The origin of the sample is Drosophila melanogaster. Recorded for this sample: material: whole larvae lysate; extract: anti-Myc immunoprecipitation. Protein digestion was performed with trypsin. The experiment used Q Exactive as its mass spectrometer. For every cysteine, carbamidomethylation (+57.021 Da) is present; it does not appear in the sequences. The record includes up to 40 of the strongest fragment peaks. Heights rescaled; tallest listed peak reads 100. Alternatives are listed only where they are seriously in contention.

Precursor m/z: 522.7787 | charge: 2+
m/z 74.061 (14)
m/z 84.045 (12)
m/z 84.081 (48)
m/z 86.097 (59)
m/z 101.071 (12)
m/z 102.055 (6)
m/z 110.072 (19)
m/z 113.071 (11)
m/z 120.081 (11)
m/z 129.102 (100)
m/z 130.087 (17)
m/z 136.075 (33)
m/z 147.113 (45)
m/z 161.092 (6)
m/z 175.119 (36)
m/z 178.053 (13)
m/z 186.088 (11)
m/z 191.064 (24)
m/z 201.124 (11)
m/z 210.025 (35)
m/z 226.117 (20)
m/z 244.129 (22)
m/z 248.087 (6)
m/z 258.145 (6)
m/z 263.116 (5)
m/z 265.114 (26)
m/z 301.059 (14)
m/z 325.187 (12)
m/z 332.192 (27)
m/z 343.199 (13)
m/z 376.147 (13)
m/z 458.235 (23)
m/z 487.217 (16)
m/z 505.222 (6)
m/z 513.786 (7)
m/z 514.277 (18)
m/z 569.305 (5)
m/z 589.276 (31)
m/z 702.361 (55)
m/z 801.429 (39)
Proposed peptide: DKVLMGPER
How sure: firm
Calculated mass: 1043.5434 Da
Share of listed intensity explained: 42%
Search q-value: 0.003
Protein: ATP-dependent zinc metalloprotease YME1L (YME1L, F3YDF1)
Species: Drosophila melanogaster
Neutral mass: 1043.543 Da
Assigned peaks:
m/z 74.061 (14) ?
m/z 84.045 (12) imm(E-H2O)
m/z 84.081 (48) imm(K-NH3)
m/z 86.097 (59) imm(L/I)
m/z 101.071 (12) ?
m/z 102.055 (6) imm(E)
m/z 110.072 (19) ?
m/z 113.071 (11) ?
m/z 120.081 (11) ?
m/z 129.102 (100) ?
m/z 130.087 (17) ?
m/z 136.075 (33) ?
m/z 147.113 (45) ?
m/z 161.092 (6) ?
m/z 175.119 (36) y1
m/z 178.053 (13) ?
m/z 186.088 (11) ?
m/z 191.064 (24) ?
m/z 201.124 (11) ?
m/z 210.025 (35) ?
m/z 226.117 (20) b2-H2O
m/z 244.129 (22) b2
m/z 248.087 (6) ?
m/z 258.145 (6) ?
m/z 263.116 (5) ?
m/z 265.114 (26) ?
m/z 301.059 (14) ?
m/z 325.187 (12) b3-H2O
m/z 332.192 (27) ?
m/z 343.199 (13) b3
m/z 376.147 (13) ?
m/z 458.235 (23) y4
m/z 487.217 (16) ?
m/z 505.222 (6) ?
m/z 513.786 (7) ?
m/z 514.277 (18) ?
m/z 569.305 (5) ?
m/z 589.276 (31) y5
m/z 702.361 (55) y6
m/z 801.429 (39) y7